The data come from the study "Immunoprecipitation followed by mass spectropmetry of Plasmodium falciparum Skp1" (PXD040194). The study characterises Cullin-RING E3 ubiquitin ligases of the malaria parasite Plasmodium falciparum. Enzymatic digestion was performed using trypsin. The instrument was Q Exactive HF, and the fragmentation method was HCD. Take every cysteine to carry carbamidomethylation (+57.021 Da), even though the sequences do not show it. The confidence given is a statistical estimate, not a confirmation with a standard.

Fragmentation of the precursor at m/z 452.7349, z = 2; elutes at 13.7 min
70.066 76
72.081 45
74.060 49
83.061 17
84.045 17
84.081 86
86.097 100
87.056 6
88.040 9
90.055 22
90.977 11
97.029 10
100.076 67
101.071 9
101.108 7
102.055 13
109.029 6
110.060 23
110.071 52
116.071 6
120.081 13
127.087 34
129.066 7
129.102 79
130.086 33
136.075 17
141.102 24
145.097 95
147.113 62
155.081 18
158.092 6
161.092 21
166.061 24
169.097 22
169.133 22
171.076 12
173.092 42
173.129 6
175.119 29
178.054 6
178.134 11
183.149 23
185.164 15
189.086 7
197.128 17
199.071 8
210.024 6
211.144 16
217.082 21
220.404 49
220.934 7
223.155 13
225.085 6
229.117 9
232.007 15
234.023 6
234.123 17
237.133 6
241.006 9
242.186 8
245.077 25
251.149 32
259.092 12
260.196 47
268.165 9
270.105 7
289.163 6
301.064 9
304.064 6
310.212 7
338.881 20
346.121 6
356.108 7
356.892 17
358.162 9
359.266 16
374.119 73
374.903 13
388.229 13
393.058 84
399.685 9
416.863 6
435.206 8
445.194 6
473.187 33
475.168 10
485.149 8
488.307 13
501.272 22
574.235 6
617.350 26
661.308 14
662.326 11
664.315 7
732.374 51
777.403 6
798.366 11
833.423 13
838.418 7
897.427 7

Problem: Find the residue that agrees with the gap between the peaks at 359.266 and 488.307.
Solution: Gap: 129.041 | Match: glutamate (E) | Residue mass: 129.043

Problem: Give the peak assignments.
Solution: 147.113 = y1 | 260.196 = y2 | 359.266 = y3 | 488.307 = y4 | 617.350 = y5 | 732.374 = y6 | 833.423 = y7 | 173.092 = b2 | 129.102 = y1-18 | 130.086 = y1-17 | 242.186 = y2-18 | 155.081 = b2-18 | 270.105 = b3-18 | 145.097 = a2 | 346.121 = TDE internal | 356.108 = DEE-18 internal | 358.162 = EEV internal | 374.119 = DEE internal | 473.187 = DEEV internal | 475.168 = TDEE internal | 72.081 = imm V | 74.060 = imm T | 84.045 = imm E-18 | 84.081 = imm K-17 | 86.097 = imm L/I | 88.040 = imm D | 101.108 = imm K | 102.055 = imm E

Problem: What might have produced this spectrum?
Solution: ATDEEVIK
Conf.: 99%

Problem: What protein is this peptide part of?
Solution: Long-chain-fatty-acid--CoA ligase (PF3D7_0525100, Q8I3L4), residues 594 to 601.

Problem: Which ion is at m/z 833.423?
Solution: The ion y7 accounts for m/z 833.423: the last 7 residues (TDEEVIK), charge 1+.

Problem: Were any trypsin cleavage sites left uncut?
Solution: Missed sites: 0.

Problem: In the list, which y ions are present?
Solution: y1, y2, y3, y4, y5, y6 and y7.